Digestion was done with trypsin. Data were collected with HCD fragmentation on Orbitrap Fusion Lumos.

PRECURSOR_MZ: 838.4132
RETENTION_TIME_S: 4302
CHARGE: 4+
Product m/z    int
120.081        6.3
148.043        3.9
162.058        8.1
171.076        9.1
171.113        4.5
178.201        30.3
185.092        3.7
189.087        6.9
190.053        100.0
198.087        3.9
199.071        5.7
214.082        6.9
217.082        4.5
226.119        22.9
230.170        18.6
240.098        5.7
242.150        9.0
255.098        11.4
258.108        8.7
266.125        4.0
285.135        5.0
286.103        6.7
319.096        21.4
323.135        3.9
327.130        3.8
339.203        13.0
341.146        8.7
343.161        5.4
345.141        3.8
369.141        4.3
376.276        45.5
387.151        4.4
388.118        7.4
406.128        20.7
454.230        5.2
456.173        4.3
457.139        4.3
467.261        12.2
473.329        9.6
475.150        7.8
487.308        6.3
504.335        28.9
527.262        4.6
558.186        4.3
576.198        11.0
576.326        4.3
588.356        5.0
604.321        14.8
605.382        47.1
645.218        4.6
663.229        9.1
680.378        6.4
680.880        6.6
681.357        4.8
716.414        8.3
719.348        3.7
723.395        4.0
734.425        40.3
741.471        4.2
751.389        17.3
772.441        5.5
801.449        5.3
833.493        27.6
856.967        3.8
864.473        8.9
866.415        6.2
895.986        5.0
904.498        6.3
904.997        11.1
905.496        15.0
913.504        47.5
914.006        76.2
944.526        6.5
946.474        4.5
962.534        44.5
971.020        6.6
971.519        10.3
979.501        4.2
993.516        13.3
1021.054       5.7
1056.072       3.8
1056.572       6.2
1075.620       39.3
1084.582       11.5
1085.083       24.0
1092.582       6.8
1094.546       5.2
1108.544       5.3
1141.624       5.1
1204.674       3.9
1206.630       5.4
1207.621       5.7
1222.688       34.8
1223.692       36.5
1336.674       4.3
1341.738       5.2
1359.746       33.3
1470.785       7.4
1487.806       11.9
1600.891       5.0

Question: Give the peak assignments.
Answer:
120.081  immonium F
162.058  a1+
171.076  internal-ST-H2O
171.113  internal-LG
189.087  internal-ST
190.053  b1+
199.071  internal-ES-H2O
217.082  internal-ES
226.119  internal-PQ
230.170  intact tag
242.150  internal-QL
255.098  b2-CH4SO+
266.125  internal-QH
285.135  internal-HF
319.096  b2+
339.203  internal-PQL
341.146  internal-DPQ
343.161  internal-GAVD
376.276  y1+
388.118  b3-H2O+
406.128  b3+
454.230  internal-DPQL
467.261  internal-PQLQ
475.150  b4-H2O+
487.308  y2-NH3+
504.335  y2+
527.262  internal-HFIE
576.198  b5-H2O+
588.356  y3-NH3+
604.321  internal-PQLQH
605.382  y3+
663.229  b6-H2O+
680.378  y9++
680.880  y9++ M+1
716.414  y4-H2O+
723.395  y17+++
734.425  y4+
751.389  internal-PQLQHF
833.493  y5+
904.498  y13-H2O++
904.997  y13-NH3++
905.496  y13-NH3++ M+1
913.504  y13++
914.006  y13++ M+1
944.526  y6-H2O+
962.534  y6+
971.020  y14++
971.519  y14++ M+1
1056.072  y16++
1056.572  y16++ M+1
1075.620  y7+
1084.582  y17++
1085.083  y17++ M+1
1204.674  y8-H2O+
1222.688  y8+
1223.692  y8+ M+1
1341.738  y9-H2O+
1359.746  y9+
1470.785  y10-NH3+
1487.806  y10+
1600.891  y11+

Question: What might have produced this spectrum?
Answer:
  [+42.0106]-M[+15.9949]ESSTSSSGSALGAVDPQLQHFIEVETQK[+229.1629] (prob. 0.99)

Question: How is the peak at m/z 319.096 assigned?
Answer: The peak at m/z 319.096 is b2+: the first 2 residues (ME), charge 1+.

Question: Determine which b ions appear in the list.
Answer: b1, b2 and b3.